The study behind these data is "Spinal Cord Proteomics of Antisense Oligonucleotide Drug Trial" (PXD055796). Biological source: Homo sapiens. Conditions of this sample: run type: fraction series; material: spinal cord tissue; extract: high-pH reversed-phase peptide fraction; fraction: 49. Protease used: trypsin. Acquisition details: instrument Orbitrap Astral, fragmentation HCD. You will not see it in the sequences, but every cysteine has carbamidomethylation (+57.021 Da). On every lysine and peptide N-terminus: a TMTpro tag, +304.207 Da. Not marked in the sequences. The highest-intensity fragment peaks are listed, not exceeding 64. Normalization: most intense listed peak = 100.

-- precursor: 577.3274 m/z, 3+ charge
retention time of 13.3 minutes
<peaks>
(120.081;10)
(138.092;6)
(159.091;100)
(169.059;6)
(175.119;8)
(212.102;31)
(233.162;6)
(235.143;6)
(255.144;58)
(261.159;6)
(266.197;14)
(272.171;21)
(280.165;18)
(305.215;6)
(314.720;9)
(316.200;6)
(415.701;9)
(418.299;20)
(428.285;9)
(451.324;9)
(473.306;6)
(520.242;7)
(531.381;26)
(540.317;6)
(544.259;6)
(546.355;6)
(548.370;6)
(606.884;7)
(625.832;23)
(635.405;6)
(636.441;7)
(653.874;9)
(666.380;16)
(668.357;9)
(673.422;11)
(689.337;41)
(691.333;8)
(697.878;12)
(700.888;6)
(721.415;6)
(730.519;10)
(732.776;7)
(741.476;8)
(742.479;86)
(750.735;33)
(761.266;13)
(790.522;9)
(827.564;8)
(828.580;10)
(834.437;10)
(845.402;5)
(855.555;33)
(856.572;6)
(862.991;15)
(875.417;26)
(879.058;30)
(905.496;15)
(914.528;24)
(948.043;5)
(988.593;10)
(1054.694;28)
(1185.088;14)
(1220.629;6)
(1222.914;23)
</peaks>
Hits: {"ILPNIWLGSCPR": "confident, 99%"}
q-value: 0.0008; Taxon: Homo sapiens; Neutral mass: 1728.960 Da
Interpreted peaks:
159.091  imm W
742.479  b4+
255.144  y2-NH3+
689.337  y6+
855.555  b5+
212.102  internal PN
875.417  y7+
531.381  b2+
272.171  y2+
418.299  b1+
175.119  y1+
827.564  a5+
305.215  tag ion